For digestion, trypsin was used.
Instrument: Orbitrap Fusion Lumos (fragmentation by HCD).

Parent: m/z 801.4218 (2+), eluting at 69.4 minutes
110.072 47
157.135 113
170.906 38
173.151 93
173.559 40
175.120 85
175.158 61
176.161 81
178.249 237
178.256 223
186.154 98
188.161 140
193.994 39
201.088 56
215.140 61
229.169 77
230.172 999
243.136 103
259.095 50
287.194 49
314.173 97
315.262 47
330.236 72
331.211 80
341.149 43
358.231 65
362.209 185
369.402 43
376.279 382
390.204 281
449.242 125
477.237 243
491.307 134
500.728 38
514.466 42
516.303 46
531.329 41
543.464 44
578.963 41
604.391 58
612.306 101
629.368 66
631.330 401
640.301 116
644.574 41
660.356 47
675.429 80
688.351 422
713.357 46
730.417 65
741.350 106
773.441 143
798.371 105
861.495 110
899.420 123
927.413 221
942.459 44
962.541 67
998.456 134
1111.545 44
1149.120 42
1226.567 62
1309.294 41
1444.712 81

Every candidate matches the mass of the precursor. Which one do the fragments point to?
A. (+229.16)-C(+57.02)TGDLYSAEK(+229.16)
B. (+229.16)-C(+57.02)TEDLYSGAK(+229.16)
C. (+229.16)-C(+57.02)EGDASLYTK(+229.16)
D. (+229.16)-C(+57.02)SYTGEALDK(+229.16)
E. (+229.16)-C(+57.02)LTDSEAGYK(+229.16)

Answer: D

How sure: secure
Ions assigned:
- y1, 376.279
- y2, 491.307
- y3, 604.391
- y4, 675.429
- y6, 861.495
- y7, 962.541
- b1, 390.204
- b2, 477.237
- b3, 640.301
- b4, 741.350
- b5, 798.371
- b6, 927.413
- b7, 998.456
- b8, 1111.545
- b9, 1226.567
- a1, 362.209
- a2, 449.242
- a3, 612.306
- a4, 713.357
- a6, 899.420
- internal EAL, 314.173
- cleaved tag, 230.172